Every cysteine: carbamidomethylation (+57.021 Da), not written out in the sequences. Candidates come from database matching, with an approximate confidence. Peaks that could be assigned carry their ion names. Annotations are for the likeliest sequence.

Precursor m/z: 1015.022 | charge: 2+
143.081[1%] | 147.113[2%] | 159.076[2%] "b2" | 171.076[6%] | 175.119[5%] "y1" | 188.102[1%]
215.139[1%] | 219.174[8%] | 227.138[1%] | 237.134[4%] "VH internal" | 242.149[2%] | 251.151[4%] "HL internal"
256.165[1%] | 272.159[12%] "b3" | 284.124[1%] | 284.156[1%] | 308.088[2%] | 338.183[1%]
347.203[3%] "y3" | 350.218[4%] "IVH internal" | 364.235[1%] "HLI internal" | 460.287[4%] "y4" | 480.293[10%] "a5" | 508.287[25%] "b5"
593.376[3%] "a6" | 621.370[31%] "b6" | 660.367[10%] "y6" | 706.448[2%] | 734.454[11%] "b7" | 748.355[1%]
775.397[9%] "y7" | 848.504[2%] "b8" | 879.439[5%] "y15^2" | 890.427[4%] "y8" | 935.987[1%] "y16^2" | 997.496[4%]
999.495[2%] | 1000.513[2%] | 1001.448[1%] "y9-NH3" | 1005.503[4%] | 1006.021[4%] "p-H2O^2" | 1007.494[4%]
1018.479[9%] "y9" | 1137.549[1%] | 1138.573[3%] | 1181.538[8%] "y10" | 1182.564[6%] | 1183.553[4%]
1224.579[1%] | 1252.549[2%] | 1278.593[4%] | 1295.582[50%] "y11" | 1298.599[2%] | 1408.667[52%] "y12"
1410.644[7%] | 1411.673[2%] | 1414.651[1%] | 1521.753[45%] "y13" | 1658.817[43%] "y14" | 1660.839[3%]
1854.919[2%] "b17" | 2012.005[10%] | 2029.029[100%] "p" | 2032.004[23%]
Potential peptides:
1) SAIVHLINYQDDAELATR (99%)
Mods: none
Monoisotopic mass: 2028.0276 Da
Intensity explained: 80%
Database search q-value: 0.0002
Organism: Homo sapiens
Order taken from the database: S1-A2, A13-E14, A16-T17

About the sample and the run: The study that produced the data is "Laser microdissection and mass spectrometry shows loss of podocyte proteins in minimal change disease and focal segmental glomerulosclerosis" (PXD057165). This sample is of Homo sapiens origin. Recorded for this sample: material: kidney glomeruli (laser-microdissected, FFPE biopsy); clinical group: primary focal segmental glomerulosclerosis. The sample was digested using trypsin. Spectra were acquired on Q Exactive.